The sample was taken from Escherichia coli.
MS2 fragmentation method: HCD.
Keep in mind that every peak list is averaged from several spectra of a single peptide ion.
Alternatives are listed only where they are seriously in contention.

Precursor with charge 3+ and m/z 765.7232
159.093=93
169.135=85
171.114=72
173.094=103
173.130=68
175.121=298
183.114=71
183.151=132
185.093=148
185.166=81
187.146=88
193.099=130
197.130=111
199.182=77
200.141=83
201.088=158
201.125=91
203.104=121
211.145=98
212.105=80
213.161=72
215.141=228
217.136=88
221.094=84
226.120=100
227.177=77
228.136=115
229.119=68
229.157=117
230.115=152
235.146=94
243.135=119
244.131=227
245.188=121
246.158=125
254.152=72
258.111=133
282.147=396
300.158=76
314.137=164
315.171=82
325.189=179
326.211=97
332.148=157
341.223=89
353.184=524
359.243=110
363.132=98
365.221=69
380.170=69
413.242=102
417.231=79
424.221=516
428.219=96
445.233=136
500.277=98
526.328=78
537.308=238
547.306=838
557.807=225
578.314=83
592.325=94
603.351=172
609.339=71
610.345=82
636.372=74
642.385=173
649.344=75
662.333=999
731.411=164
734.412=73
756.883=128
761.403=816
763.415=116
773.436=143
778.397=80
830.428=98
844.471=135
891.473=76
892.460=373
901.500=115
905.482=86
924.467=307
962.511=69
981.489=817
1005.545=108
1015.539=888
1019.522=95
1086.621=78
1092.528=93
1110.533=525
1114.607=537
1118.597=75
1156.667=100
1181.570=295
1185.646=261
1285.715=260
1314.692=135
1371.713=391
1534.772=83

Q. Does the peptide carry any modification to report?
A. Yes, this peptide carries cyclisation to pyroglutamate on Q1 and deamidation on N18.

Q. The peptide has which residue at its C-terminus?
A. R = arginine.

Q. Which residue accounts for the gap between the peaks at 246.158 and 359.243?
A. The gap equals 113.085 and corresponds to leucine or isoleucine (L/I), which has a residue mass of 113.084.

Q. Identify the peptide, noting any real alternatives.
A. Q[-17.0265]VAAALVHAGNVAEGYVN[+0.9840]GMLAR [99%]

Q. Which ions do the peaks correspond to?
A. {"171.114": "internal VA", "173.094": "internal AE-CO", "175.121": "y1", "183.114": "a2", "185.166": "internal LV-CO", "193.099": "b2-H2O", "201.088": "internal AE", "213.161": "internal LV", "221.094": "internal GY", "246.158": "y2", "254.152": "a3", "258.111": "internal AEG", "282.147": "b3", "300.158": "internal VAE", "325.189": "a4", "353.184": "b4", "359.243": "y3", "380.170": "internal HAGN", "424.221": "b5", "537.308": "b6", "547.306": "y5", "557.807": "b12++", "636.372": "b7", "662.333": "y6", "761.403": "y7", "773.436": "b8", "844.471": "b9", "901.500": "b10", "924.467": "y8", "981.489": "y9", "1015.539": "b11", "1086.621": "a12", "1092.528": "y10-H2O", "1110.533": "y10", "1114.607": "b12", "1181.570": "y11", "1185.646": "b13", "1314.692": "b14", "1371.713": "b15", "1534.772": "b16"}

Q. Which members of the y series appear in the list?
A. y1, y2, y3, y5, y6, y7, y8, y9, y10 and y11.

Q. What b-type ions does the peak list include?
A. b3, b4, b5, b6, b7, b8, b9, b10, b11, b12, b13, b14, b15 and b16.